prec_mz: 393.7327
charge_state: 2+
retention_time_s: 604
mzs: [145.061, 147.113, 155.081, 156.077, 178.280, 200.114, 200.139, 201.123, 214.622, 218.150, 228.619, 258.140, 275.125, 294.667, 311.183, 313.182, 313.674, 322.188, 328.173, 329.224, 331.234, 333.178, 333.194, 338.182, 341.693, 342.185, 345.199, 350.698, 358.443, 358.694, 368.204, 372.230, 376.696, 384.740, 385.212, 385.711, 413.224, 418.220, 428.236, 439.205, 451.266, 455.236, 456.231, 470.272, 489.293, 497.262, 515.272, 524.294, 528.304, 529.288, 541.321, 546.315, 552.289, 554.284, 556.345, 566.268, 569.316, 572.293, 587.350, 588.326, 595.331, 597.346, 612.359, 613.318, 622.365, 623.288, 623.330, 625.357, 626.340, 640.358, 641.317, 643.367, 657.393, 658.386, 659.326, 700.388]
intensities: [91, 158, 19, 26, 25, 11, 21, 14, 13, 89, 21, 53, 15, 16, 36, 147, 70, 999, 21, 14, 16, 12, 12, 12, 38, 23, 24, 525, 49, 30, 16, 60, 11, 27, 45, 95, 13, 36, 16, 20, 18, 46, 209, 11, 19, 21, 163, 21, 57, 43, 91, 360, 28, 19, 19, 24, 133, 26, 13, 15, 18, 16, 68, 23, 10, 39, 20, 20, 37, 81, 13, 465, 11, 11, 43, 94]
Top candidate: [+43.0058]-RGAQLAK - likely
Interpreted peaks: {"147.113": "y1", "218.150": "y2", "331.234": "y3", "587.350": "y6", "200.114": "b1", "328.173": "b3", "456.231": "b4", "228.619": "b4(2+)", "569.316": "b5", "640.358": "b6", "200.139": "y2-H2O", "201.123": "y2-NH3", "439.205": "b4-NH3", "552.289": "b5-NH3", "623.330": "b6-NH3", "428.236": "a4", "541.321": "a5", "612.359": "a6"}

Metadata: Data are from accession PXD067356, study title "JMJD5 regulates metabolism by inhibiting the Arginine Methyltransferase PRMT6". Species in the dataset: Homo sapiens and Mus musculus. Recorded for this sample: genotype: JMJD5 wild type. The protease used was trypsin. Mass spectrometer: Orbitrap Fusion Lumos. Fragmentation method: HCD.